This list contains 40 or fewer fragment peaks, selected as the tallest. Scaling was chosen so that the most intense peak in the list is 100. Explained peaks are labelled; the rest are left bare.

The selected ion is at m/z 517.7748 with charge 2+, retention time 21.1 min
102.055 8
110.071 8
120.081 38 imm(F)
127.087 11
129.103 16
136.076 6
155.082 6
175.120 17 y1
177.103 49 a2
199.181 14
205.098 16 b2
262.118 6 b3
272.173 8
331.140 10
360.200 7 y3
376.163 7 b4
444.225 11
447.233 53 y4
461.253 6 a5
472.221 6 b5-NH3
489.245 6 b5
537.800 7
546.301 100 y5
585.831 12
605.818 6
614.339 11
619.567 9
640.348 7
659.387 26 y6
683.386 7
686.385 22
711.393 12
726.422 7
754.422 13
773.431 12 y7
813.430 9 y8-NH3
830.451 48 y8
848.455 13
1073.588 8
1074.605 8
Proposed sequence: GFGNIVSANR
Confidence in the match: very high
Chemical formula: C44H71N15O14
Mass error: +4.4 ppm
Cleavages seen: 7 of 9
Observed mass: 1033.535 Da
Cleavage: one end was not made by the enzyme

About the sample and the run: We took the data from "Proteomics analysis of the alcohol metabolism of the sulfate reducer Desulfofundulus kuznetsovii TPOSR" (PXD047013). Sample source (organism): Desulfofundulus sp. TPOSR. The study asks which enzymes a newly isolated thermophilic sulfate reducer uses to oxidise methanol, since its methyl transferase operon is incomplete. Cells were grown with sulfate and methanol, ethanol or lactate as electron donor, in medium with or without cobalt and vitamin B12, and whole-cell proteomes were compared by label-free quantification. Experimental condition: strain: TPOSR (DSM 110707); genome: GCF_011393055.1; material: cells; treatment: lactate (20 mM) as electron donor; time: mid-exponential phase. Digestion: trypsin. Instrument: Orbitrap Exploris 480, HCD.